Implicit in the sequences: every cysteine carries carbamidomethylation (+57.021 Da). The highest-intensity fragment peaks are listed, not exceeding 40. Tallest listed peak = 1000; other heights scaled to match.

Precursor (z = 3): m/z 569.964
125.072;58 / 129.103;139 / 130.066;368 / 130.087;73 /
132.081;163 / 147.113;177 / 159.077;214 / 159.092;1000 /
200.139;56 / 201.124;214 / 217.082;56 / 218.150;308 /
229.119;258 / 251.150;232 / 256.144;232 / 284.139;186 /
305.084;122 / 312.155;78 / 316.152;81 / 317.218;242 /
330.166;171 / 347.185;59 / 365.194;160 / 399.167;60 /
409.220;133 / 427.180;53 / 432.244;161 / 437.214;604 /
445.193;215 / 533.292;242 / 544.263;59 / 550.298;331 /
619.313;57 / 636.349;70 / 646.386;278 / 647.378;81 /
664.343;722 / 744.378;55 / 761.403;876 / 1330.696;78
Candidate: DAIHINPWDLTDVAK [0.98]
Chemical formula: C77H118N20O24; Intensity explained: 84%; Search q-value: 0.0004; Neutral mass: 1706.870 Da
Fragment assignments: 129.103 is y1-H2O+, 130.087 is y1-NH3+, 147.113 is y1+, 159.077 is a2+, 159.092 is Imm-W, 200.139 is y2-H2O+, 201.124 is y2-NH3+, 217.082 is internal TD, 218.150 is y2+, 229.119 is internal DL, 251.150 is internal IH, 256.144 is internal PW-CO, 284.139 is internal PW, 312.155 is internal DLT-H2O, 316.152 is internal TDV, 317.218 is y3+, 330.166 is internal DLT, 365.194 is internal HIN, 399.167 is internal PWD, 409.220 is a4+, 432.244 is y4+, 437.214 is b4+, 445.193 is internal DLTD, 533.292 is y5+, 550.298 is b5+, 636.349 is a6+, 664.343 is b6+, 761.403 is b7+

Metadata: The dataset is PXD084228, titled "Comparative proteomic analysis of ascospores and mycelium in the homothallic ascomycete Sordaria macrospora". In terms of species, the sample is from Sordaria macrospora. The sample: genotype: wild type; medium: SWG medium. Protein digestion was performed with trypsin. The instrument was Q Exactive HF, and the fragmentation method was HCD.